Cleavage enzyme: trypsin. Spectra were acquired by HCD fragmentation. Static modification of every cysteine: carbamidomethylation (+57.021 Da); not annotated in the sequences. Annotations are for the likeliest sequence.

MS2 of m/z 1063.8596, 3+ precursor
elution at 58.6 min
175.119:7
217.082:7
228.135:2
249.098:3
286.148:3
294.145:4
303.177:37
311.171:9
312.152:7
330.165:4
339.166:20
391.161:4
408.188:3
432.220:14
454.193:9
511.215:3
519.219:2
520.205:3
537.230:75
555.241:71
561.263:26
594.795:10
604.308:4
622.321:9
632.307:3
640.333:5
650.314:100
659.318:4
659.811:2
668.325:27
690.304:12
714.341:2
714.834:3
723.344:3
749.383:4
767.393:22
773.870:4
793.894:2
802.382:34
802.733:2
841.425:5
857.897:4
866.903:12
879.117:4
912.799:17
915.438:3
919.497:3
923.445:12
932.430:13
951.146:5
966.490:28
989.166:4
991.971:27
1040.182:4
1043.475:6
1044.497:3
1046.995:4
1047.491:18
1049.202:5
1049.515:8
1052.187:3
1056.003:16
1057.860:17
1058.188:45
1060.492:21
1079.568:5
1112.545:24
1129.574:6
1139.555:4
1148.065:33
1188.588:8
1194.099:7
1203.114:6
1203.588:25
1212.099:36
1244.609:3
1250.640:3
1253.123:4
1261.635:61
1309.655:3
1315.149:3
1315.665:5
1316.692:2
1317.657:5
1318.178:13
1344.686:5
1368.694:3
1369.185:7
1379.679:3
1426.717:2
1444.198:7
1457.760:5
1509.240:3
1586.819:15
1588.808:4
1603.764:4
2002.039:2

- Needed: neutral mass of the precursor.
  3188.557 Da, obtained as 3 × (m/z − 1.00728).

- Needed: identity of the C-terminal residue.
  Arginine (R).

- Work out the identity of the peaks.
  {"y1 +R": 175.119, "y2 +Q": 303.177, "y3 +E": 432.220, "y4 +E": 561.263, "y5 +E": 690.304, "y7 +EL": 932.430, "y8 +Q": 1060.492, "y9 +K": 1188.588, "y9++": 594.795, "y10++ +E": 659.318, "y11++ +Q": 723.344, "y12++ +T": 773.870, "y13 +G": 1603.764, "y13++": 802.382, "y14++ +E": 866.903, "y15++ +I": 923.445, "y16++ +H": 991.971, "y17++ +Q": 1056.003, "y18++ +I": 1112.545, "y19++ +A": 1148.065, "y20++ +Q": 1212.099, "y21++ +V": 1261.635, "y22++ +I": 1318.178, "y23++ +T": 1368.694, "y24+++ +D": 951.146, "b3 +(-17.03)-QNL": 339.166, "b4 +D": 454.193, "b5 +T": 555.241, "b6 +I": 668.325, "b7 +V": 767.393, "b9 +QA": 966.490, "b10 +I": 1079.568, "b12 +QH": 1344.686, "b14 +IE": 1586.819, "b20++": 1129.574, "b21++ +E": 1194.099, "b22++ +L": 1250.640, "b23++ +E": 1315.149, "b24++ +E": 1379.679, "b25++ +E": 1444.198, "y2-NH3": 286.148, "y11-H2O++": 714.341, "y11-NH3++": 714.834, "y14-H2O++": 857.897, "y17-H2O++": 1046.995, "y17-NH3++": 1047.491, "y19-NH3++": 1139.555, "y20-NH3++": 1203.588, "y21-NH3++": 1253.123, "y22-NH3++": 1309.655, "b5-H2O": 537.230, "b6-H2O": 650.314, "b7-H2O": 749.383, "a3": 311.171, "a6": 640.333, "a12": 1316.692, "prec-H2O+++": 1057.860, "prec-NH3+++": 1058.188, "int DT": 217.082, "int NL": 228.135, "int LDT": 330.165, "y23++ isotope": 1369.185}

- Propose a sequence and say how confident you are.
  (-17.03)-QNLDTIVQAIQHIEGTQEKQELEEEQR (0.99)